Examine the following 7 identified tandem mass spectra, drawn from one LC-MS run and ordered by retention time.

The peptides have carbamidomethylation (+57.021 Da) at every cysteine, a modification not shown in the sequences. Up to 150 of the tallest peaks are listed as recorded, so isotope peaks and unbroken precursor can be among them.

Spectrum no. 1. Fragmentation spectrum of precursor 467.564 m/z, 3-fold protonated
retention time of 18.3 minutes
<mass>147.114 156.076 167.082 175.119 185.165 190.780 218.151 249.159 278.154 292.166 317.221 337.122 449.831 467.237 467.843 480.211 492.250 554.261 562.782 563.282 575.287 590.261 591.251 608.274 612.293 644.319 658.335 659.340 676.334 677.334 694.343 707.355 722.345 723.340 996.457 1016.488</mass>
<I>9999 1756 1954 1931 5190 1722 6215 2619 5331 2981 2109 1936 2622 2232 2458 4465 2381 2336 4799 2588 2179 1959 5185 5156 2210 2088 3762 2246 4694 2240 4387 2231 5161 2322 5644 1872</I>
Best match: KFSETTVQSDMK (confident)
Residues whose order the peaks leave open: K1-E4, S9-D10
Assigned peaks:
mz,ion
147.114,y1
278.154,y2
480.211,y4
492.250,b4
575.287,b5-18
590.261,y5-18
591.251,y5-17
608.274,y5
676.334,b6-18
677.334,b6-18 M+1
694.343,b6

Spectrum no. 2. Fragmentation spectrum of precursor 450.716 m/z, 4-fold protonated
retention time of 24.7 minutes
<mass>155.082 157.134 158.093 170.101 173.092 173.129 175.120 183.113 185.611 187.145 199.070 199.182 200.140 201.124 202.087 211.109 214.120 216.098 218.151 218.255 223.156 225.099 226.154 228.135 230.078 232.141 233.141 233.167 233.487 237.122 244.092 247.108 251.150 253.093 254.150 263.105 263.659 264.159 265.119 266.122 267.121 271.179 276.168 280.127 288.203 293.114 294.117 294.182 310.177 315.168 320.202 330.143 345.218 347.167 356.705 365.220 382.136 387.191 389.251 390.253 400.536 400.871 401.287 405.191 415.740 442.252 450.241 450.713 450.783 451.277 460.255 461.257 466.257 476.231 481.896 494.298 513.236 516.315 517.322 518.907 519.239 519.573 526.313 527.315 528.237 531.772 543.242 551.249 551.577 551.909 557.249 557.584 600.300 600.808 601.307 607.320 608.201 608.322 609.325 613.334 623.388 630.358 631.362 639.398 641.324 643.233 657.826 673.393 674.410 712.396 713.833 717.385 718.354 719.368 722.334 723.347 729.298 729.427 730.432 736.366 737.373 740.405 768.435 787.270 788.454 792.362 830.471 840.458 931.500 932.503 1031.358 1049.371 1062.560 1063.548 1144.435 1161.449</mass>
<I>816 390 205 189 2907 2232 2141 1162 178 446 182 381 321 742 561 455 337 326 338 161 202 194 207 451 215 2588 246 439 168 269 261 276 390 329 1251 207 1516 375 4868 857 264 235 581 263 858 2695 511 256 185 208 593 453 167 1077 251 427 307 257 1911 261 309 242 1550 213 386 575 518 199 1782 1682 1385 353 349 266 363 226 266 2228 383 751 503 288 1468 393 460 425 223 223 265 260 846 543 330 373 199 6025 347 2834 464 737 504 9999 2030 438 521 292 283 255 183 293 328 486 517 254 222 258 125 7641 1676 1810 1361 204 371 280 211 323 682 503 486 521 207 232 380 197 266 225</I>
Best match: LNEEDHMYEIHLTR (confident)
Residues whose order the peaks leave open: L1-N2
Assigned peaks:
mz,ion
158.093,y1-17
175.120,y1
200.140,a2
211.109,b2-17
228.135,b2
263.659,y4^2
264.159,y4^2 M+1
276.168,y2
320.202,y5^2
389.251,y3
390.253,y3 M+1
400.536,y9^3
400.871,y9^3 M+1
450.713,precursor^4
466.257,y7^2
481.896,y11^3
526.313,y4
527.315,y4 M+1
531.772,y8^2
600.300,y9^2
639.398,y5
657.826,y10^2
713.833,y11-17^2
722.334,y11^2
768.435,y6
931.500,y7
932.503,y7 M+1
1062.560,y8
1144.435,b9-17
1161.449,b9
Likely also present: ATVNDILR, 2+, precursor 451.26. Ions: b2 173.092, y2 288.203, y3 401.287, y4 516.315, y5 630.358, y6 729.427, y7 830.471

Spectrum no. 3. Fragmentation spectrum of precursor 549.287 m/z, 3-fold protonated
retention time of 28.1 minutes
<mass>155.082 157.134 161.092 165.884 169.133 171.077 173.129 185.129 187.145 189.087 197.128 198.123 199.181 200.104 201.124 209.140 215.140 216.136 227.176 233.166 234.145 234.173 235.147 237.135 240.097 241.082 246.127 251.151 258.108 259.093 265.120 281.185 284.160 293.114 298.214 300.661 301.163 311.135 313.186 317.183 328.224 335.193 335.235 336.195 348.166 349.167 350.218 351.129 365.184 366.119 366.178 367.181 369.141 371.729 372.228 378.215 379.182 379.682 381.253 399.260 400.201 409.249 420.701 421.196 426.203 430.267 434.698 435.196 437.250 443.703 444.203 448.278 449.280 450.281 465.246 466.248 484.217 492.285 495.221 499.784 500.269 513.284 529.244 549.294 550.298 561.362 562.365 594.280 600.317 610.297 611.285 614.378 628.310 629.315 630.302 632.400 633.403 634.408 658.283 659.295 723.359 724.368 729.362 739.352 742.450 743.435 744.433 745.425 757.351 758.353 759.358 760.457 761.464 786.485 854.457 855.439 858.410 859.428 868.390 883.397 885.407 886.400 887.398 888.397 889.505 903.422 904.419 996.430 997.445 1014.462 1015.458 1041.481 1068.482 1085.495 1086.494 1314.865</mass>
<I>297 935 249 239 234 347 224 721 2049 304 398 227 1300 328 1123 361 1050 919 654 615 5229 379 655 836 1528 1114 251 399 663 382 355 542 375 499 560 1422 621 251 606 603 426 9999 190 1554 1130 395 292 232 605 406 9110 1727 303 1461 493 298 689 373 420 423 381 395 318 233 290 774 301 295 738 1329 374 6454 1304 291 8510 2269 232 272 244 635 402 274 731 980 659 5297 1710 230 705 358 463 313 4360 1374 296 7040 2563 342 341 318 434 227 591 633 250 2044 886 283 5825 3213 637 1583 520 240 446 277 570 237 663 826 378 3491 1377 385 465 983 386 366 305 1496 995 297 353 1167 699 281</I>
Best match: DLHVYEEQALITSK (confident)
Residues whose order the peaks leave open: D1-H3, S13-K14
Assigned peaks:
mz,ion
157.134,internal AL-28
161.092,internal TS-28
171.077,internal TS-18
185.129,internal AL
187.145,internal IT-28
189.087,internal TS
197.128,internal IT-18
199.181,internal LI-28
200.104,internal QA
201.124,a2
209.140,internal HV-28
215.140,internal IT
216.136,y2-18
227.176,internal LI
234.145,y2
235.147,y2 M+1
237.135,internal HV
240.097,internal EQ-18
241.082,internal EE-18
251.151,internal LH
258.108,internal EQ
259.093,internal EE
265.120,internal YE-28
281.185,y5^2
293.114,internal YE
298.214,internal ALI
313.186,internal QAL
317.183,y3-18
328.224,internal LIT
335.193,y3
336.195,y3 M+1
348.166,b3-18
349.167,b3-18 M+1
350.218,internal LHV
366.178,b3
367.181,b3 M+1
371.729,y7-18^2
372.228,y7-18^2 M+1
379.182,b6^2
379.682,b6^2 M+1
399.260,internal ALIT
400.201,internal HVY
430.267,y4-18
434.698,b7-18^2
435.196,b7-18^2 M+1
437.250,a4
443.703,b7^2
444.203,b7^2 M+1
448.278,y4
449.280,y4 M+1
450.281,y4 M+2
465.246,b4
466.248,b4 M+1
513.284,internal LHVY
529.244,internal HVYE
561.362,y5
562.365,y5 M+1
600.317,a5
610.297,b5-18
628.310,b5
629.315,b5 M+1
632.400,y6
633.403,y6 M+1
634.408,y6 M+2
729.362,a6
739.352,b6-18
742.450,y7-18
743.435,y7-17
744.433,y7-17 M+1
757.351,b6
758.353,b6 M+1
759.358,b6 M+2
760.457,y7
761.464,y7 M+1
868.390,b7-18
886.400,b7
887.398,b7 M+1
888.397,b7 M+2
889.505,y8
1014.462,b8
1015.458,b8 M+1
1085.495,b9
1086.494,b9 M+1

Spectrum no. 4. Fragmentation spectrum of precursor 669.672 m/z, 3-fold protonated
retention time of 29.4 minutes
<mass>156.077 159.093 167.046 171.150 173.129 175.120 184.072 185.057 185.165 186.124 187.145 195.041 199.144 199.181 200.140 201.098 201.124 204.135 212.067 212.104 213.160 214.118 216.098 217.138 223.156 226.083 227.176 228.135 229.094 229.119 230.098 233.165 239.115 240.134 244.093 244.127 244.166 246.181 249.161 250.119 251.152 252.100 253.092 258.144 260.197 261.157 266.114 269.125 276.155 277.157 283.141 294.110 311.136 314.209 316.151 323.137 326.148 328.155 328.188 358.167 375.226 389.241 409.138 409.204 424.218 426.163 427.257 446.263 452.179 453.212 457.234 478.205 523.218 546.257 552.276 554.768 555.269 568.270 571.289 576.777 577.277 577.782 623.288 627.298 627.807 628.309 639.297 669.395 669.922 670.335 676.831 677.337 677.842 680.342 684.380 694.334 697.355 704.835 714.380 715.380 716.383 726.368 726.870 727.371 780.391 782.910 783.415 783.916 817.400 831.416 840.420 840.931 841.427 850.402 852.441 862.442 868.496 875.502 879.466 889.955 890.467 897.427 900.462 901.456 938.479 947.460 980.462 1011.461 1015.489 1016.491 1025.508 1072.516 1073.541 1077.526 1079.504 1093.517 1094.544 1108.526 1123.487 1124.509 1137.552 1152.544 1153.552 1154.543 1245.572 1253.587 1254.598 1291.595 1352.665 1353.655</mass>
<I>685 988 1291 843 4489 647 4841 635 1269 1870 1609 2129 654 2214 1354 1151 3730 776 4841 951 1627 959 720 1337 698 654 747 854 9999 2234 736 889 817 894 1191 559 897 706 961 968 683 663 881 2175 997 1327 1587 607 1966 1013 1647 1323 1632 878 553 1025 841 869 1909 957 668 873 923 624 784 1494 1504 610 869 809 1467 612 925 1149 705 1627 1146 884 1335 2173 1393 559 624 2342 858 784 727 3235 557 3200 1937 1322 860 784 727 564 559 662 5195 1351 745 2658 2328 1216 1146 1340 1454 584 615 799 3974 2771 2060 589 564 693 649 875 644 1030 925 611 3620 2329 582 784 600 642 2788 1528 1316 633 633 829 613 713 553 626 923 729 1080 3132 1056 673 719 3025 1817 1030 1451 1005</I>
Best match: NNVDIVVTHDWPNNIEK (confident)
Residues whose order the peaks leave open: P12-N14, E16-K17
Assigned peaks:
mz,ion
159.093,imm(W)
171.150,internal VV-28
173.129,internal VT-28
185.165,internal IV-28
186.124,internal NV-28
199.144,internal VV
200.140,internal NI-28
201.098,a2
201.124,internal VT
212.067,b2-17
212.104,internal PN
213.160,internal IV
214.118,internal NV
228.135,internal NI
229.094,b2
229.119,internal DI
230.098,b2 M+1
239.115,internal TH
253.092,internal HD
258.144,y2-18
276.155,y2
311.136,b3-17
326.148,internal PNN
328.155,b3
328.188,internal VDI
389.241,y3
426.163,b4-17
427.257,internal VDIV
453.212,internal VTHD
568.270,y9-17^2
576.777,y9^2
577.277,y9^2 M+1
577.782,y9^2 M+2
627.298,y10^2
676.831,y11^2
677.337,y11^2 M+1
677.842,y11^2 M+2
697.355,y6-17
714.380,y6
715.380,y6 M+1
716.383,y6 M+2
726.368,y12^2
726.870,y12^2 M+1
727.371,y12^2 M+2
782.910,y13^2
783.415,y13^2 M+1
783.916,y13^2 M+2
831.416,y14-18^2
840.420,y14^2
889.955,y15^2
900.462,y7
938.479,y16-17^2
1015.489,y8
1016.491,y8 M+1
1152.544,y9
1153.552,y9 M+1
1253.587,y10
1254.598,y10 M+1
1352.665,y11

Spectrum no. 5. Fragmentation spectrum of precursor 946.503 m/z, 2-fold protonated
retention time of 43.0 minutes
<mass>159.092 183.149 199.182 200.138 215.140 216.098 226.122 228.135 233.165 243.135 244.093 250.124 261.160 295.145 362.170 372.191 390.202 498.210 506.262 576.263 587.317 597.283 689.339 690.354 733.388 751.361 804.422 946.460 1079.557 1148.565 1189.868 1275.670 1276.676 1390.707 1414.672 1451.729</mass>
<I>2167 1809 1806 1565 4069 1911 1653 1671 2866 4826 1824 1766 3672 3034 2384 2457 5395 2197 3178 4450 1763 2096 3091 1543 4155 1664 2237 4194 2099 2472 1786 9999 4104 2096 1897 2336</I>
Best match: EIFLNPVNYIIGEENK (probable)
Residues whose order the peaks leave open: E1-I2, L4-N5, P6-V7, N8-I10, G12-E14, N15-K16
Assigned peaks:
mz,ion
200.138,internal LN-28
215.140,a2
216.098,internal EN-28
228.135,internal LN
243.135,b2
244.093,internal EN
261.160,y2
372.191,b3-18
390.202,b3
576.263,y5
587.317,internal PVNYI
689.339,y6
1079.557,y9
1275.670,y11
1276.676,y11 M+1

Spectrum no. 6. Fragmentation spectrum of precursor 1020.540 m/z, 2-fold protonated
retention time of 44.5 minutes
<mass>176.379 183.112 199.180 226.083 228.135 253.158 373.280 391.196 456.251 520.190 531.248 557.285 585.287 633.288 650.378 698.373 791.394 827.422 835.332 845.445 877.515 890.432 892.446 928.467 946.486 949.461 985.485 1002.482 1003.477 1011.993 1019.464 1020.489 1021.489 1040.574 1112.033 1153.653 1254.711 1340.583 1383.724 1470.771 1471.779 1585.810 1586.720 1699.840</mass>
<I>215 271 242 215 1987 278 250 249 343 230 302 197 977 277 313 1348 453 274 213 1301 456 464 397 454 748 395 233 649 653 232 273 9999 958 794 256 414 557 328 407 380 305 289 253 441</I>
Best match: INLNDSETLYNLYNLIK (confident)
Residues whose order the peaks leave open: I1-N2, N11-L12, Y13-N14, L15-K17
Assigned peaks:
mz,ion
228.135,b2
373.280,y3
391.196,internal LYN
650.378,y5
877.515,y7
1040.574,y8
1153.653,y9
1254.711,y10
1383.724,y11
1470.771,y12
1471.779,y12 M+1
1585.810,y13
1699.840,y14

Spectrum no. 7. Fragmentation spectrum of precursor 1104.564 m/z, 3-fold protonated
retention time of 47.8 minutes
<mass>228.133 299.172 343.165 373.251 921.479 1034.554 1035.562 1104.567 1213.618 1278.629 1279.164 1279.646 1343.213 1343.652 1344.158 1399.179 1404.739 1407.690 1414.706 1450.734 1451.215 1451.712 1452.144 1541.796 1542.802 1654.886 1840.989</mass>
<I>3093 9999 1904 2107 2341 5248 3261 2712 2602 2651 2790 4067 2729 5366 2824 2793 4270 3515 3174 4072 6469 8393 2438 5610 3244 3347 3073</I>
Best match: AINLSQEMDNELLWLHEQITTTEINISR (probable)
Residues whose order the peaks leave open: A1-N3, S5-L13, E17-I19, T20-R28
Assigned peaks:
mz,ion
228.133,internal IN
299.172,b3
1034.554,y9
1035.562,y9 M+1
1104.567,precursor^3
1404.739,y12
1450.734,y24^2
1541.796,y13
1542.802,y13 M+1
1654.886,y14
1840.989,y15

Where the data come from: The digestion used trypsin. For these spectra the fragmentation method was HCD.